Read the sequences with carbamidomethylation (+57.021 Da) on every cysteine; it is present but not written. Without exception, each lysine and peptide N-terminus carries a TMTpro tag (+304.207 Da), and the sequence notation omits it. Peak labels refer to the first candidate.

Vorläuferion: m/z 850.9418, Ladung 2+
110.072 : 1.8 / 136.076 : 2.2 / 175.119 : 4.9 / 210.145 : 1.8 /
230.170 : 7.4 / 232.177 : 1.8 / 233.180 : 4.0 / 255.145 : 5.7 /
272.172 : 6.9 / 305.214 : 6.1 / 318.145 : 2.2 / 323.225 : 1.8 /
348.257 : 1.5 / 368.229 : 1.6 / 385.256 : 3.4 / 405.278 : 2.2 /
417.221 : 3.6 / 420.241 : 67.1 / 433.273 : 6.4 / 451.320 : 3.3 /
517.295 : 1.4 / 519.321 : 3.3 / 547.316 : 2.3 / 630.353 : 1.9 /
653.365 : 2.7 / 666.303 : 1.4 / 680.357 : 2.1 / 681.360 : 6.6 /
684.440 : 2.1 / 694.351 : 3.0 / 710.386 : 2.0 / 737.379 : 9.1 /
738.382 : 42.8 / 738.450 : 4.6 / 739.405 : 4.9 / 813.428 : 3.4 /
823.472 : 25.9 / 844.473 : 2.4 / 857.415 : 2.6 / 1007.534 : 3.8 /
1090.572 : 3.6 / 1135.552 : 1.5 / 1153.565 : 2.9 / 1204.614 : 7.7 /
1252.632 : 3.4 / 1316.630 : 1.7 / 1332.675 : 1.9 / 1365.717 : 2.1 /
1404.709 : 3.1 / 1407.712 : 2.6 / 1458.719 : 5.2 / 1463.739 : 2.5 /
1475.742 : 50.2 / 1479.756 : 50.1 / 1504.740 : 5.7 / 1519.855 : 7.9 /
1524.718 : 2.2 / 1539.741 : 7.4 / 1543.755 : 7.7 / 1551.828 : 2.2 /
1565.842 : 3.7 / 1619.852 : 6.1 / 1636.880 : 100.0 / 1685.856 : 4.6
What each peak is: {"175.119": "y1", "272.172": "y2", "385.256": "y3", "684.440": "y6", "844.473": "y7", "1007.534": "y8", "433.273": "b1", "547.316": "b2", "694.351": "b3", "857.415": "b4", "1316.630": "b8", "255.145": "y2-NH3", "368.229": "y3-NH3", "1090.572": "y9-CH4SO", "1204.614": "y10-CH4SO", "630.353": "b3-CH4SO", "1153.565": "b7-CH4SO", "1252.632": "b8-CH4SO", "1365.717": "b9-CH4SO", "405.278": "a1", "519.321": "a2", "136.076": "imm Y", "305.214": "cleaved tag"}
Hits:
#1 QNM(ox)YCSLVLPR (high)
Formula: C67[13C]7H122N18[15N]2O21S2
Theoretical neutral mass: 1699.8710 Da
Precursor mass error: -1.2 ppm
Share of listed intensity explained: 15%
Bond coverage: 8 of 10
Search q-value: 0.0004
Taxon: Python bivittatus
Measured neutral mass: 1699.869 Da

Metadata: Sampled organism(s): Python bivittatus. Sample details: material: heart ventricle tissue; mixed: pooled feeding timepoints (TMT multiplex). For digestion, trypsin was used. Run on Q Exactive HF-X. Processing: isotope clusters collapsed and converted to charge 1; other peaks left as measured.